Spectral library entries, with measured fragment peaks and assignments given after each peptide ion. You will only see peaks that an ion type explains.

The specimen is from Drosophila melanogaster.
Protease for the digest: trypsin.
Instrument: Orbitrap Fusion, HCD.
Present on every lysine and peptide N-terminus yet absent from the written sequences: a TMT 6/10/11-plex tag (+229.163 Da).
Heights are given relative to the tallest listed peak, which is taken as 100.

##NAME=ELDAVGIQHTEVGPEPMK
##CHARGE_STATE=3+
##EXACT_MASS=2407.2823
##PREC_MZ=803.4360
       质荷比       相对强度         归属
   221.103         11 HT-H2O internal
   230.170         32    tag ion
   239.114         10 HT internal
   350.146          6 HTE-H2O internal
   359.212         12         b1
   368.156          5 HTE internal
   376.275         34         y1
   472.297          7         b2
   507.316          7         y2
   587.324         46         b3
   596.830         11       b9++
   604.369        100         y3
   638.348         14  b10-H2O++
   647.353         14      b10++
   658.361         40         b4
   702.870         11  b11-H2O++
   703.371         13 b11-H2O++ isotope
   711.875         10      b11++
   712.376         11 b11++ isotope
   715.399          6     y4-H2O
   729.434          6         a5
   733.411          5         y4
   757.429         33         b5
   814.451         85         b6
   830.465         29         y5
   887.486         54         y6
   899.540         10         a7
   927.535         40         b7
   986.554         17         y7
  1027.599          5         a8
  1055.593         42         b8
  1115.597          8         y8
  1216.645          7         y9
$$$$
Conf.: very high

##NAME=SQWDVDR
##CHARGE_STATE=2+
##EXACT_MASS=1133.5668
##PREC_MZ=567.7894
       质荷比       相对强度         归属
   158.092         13     y1-NH3
   175.119         99         y1
   230.170         77    tag ion
   273.119         15     y2-NH3
   289.207          8         a1
   290.145          6         y2
   317.202         16         b1
   389.214         65         y3
   417.265          7         a2
   428.234         15     b2-NH3
   445.260         30         b2
   603.344          9         a3
   631.339         12         b3
   690.320          9         y5
   746.366        100         b4
   845.435          8         b5
   960.465         25         b6
$$$$
Conf.: very high

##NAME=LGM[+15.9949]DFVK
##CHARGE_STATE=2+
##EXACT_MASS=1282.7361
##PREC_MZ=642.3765
       质荷比       相对强度         归属
   120.081          3 immonium F
   230.170         45    tag ion
   315.259         12         a1
   343.254         12         b1
   376.275         21         y1
   400.275          5         b2
   475.344          5         y2
   483.312          2   b3-CH4SO
   598.340         12   b4-CH4SO
   610.376        100 precursor-CH4SO++
   622.412         14         y3
   662.337          4         b4
   737.439          5         y4
   745.408          5   b5-CH4SO
   820.477          2   y5-CH4SO
   844.477          5   b6-CH4SO
   877.498          9   y6-CH4SO
$$$$
Conf.: very high

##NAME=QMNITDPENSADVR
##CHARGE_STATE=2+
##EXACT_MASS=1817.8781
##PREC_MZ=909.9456
       质荷比       相对强度         归属
   158.092          4     y1-NH3
   175.119         21         y1
   227.102          3 PE internal
   230.169         33    tag ion
   257.160          5     y2-NH3
   274.186         88         y2
   330.233         12         a1
   341.144          4 PEN internal
   358.227         27         b1
   461.273          4         a2
   489.268         13         b2
   575.316          5         a3
   603.310         30         b3
   614.239          7 PENSAD internal
   661.325         11         y6
   688.399          9         a4
   716.394         13         b4
   817.441          8         b5
   869.409          4     y8-H2O
   870.391          4     y8-NH3
   887.419        100         y8
   914.458          3     b6-H2O
   915.441          7     b6-NH3
   932.468         57         b6
  1103.494          5        y10
  1158.565          4         b8
  1216.576          3        y11
  1461.659          3        y13
  1545.698          4        b12
$$$$
Conf.: very high

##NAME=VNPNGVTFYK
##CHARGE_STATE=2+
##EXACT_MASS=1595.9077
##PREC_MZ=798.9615
       质荷比       相对强度         归属
   212.103          4 NP internal
   230.170        100    tag ion
   269.124          5 PNG internal
   301.243         33         a1
   329.238         40         b1
   368.192          3 PNGV internal
   376.275         27         y1
   415.286         11         a2
   443.281         52         b2
   539.338         23         y2
   654.376          7         b4
   686.406         20         y3
   711.397         11         b5
   782.471          9         a6
   787.454         29         y4
   790.449          8 precursor-NH3++
   790.948         13 precursor-NH3++ isotope
   810.466         12         b6
   886.523          4         y5
   911.513          8         b7
   943.544         12         y6
  1057.585          5         y7
  1058.586          9         b8
  1154.638         22         y8
  1155.641         24 y8 isotope
  1268.681         10         y9
  1269.684         11 y9 isotope
$$$$
Conf.: very high